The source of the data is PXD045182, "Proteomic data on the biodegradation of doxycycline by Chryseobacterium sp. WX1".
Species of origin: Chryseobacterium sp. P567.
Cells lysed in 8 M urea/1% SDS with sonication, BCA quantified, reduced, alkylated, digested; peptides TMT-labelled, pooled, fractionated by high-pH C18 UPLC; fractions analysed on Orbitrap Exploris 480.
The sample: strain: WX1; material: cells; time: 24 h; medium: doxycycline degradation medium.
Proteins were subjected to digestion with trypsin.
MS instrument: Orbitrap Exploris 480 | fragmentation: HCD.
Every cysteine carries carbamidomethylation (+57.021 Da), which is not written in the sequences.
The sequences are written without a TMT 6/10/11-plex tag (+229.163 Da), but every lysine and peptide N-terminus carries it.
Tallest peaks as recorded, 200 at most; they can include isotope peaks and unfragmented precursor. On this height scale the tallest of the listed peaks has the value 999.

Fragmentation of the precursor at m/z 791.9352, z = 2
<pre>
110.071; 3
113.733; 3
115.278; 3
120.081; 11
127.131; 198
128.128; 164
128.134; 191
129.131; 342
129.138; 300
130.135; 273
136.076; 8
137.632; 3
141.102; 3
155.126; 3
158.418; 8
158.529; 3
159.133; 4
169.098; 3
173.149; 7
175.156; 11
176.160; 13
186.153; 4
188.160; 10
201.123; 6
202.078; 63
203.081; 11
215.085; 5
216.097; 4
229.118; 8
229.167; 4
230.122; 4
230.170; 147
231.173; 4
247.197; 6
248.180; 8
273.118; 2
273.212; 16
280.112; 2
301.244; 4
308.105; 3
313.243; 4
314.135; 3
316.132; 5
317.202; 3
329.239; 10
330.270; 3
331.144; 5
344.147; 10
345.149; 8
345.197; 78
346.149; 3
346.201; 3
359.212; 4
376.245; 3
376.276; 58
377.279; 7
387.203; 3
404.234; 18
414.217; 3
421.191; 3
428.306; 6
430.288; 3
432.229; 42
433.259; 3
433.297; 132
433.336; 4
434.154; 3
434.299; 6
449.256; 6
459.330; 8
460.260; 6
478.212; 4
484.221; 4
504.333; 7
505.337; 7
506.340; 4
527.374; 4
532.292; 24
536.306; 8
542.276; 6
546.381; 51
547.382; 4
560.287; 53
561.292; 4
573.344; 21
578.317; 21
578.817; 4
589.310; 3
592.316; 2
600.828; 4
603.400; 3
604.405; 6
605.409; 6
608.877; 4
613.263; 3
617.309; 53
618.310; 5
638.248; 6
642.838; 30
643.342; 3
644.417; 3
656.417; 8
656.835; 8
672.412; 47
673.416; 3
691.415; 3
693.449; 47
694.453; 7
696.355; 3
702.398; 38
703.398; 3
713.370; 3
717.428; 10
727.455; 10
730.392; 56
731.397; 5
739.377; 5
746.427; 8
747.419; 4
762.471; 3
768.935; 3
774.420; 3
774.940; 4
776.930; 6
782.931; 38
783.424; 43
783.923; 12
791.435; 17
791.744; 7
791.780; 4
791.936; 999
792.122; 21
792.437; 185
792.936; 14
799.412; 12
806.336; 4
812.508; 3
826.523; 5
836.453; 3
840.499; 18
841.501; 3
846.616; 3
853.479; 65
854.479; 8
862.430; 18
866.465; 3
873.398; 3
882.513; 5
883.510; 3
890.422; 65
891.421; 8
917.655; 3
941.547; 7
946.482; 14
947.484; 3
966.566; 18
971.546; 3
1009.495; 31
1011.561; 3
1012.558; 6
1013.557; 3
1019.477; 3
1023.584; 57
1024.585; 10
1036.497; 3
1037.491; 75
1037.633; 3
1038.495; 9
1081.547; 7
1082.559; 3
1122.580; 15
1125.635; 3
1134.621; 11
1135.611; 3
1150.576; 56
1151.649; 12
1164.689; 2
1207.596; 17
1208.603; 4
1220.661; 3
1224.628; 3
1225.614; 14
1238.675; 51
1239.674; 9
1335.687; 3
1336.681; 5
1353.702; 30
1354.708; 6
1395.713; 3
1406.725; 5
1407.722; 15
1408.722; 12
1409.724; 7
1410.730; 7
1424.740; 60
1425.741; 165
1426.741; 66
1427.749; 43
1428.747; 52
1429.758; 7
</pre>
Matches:
  DSQGLCFIGK - secure
Molecular formula: C64[13C]8H117N15[15N]2O20S; Calculated monoisotopic mass: 1581.8591 Da; Precursor mass error: -2.0 ppm; Explained intensity: 77%; Cleavages seen: 9 of 9; Neutral mass: 1581.856 Da
Fragment annotation:
  120.081 imm. F
  127.131 tag reporter
  128.128 tag reporter
  128.134 tag reporter
  129.131 tag reporter
  129.138 tag reporter
  130.135 tag reporter
  216.097 int. SQ
  230.170 whole tag
  231.173 whole tag iso1
  273.118 int. SQG
  280.112 int. CF-CO
  308.105 int. CF
  317.202 a1
  331.144 int. GLC
  345.197 b1
  346.201 b1 iso1
  376.276 y1
  377.279 y1 iso1
  404.234 a2
  414.217 b2-H2O
  421.191 int. LCF
  432.229 b2
  433.297 y2
  434.299 y2 iso1
  478.212 int. GLCF
  532.292 a3
  542.276 b3-H2O
  546.381 y3
  547.382 y3 iso1
  560.287 b3
  561.292 b3 iso1
  589.310 a4
  617.309 b4
  618.310 b4 iso1
  693.449 y4
  694.453 y4 iso1
  702.398 a5
  703.398 a5 iso1
  713.370 b5-NH3
  730.392 b5
  731.397 b5 iso1
  782.931 precursor-H2O 2+
  783.424 precursor-NH3 2+
  783.923 precursor-NH3 2+ iso1
  791.936 precursor 2+
  792.437 precursor 2+ iso1
  792.936 precursor 2+ iso2
  836.453 y5-NH3
  853.479 y5
  854.479 y5 iso1
  862.430 a6
  873.398 b6-NH3
  890.422 b6
  891.421 b6 iso1
  966.566 y6
  1009.495 a7
  1019.477 b7-H2O
  1023.584 y7
  1024.585 y7 iso1
  1037.491 b7
  1038.495 b7 iso1
  1122.580 a8
  1134.621 y8-NH3
  1150.576 b8
  1151.649 y8
  1207.596 b9
  1208.603 b9 iso1
  1220.661 y9-H2O
  1238.675 y9
  1239.674 y9 iso1